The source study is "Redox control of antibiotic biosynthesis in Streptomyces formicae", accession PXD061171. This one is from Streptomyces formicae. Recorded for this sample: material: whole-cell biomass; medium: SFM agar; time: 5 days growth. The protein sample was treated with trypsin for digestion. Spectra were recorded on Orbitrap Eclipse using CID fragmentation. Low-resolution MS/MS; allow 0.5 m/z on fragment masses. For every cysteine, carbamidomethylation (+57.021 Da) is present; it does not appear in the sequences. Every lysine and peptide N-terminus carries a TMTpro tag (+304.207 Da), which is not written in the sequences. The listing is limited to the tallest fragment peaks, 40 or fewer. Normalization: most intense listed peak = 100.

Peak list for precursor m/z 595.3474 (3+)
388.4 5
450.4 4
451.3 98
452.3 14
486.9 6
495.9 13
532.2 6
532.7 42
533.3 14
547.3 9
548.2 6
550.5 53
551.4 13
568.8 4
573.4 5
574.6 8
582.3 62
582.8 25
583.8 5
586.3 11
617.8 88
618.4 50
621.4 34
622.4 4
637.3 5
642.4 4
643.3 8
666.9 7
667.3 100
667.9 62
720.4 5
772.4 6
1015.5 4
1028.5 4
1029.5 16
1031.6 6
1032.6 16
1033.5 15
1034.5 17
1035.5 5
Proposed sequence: TEAESELVAVK
Confidence: strong
Intensity explained: 62%
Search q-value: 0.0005
Residues whose order the peaks leave open: T1-L7
Ions assigned: 667.3 [b10 2+] | 451.3 [y1] | 617.8 [b9 2+] | 582.3 [b8 2+] | 550.5 [y2] | 532.7 [b7 2+] | 621.4 [y3] | 1032.6 [y7-NH3] | 452.3 [y1 13C] | 551.4 [y2 13C] | 720.4 [y4] | 573.4 [b8-H2O 2+] | 622.4 [y3 13C]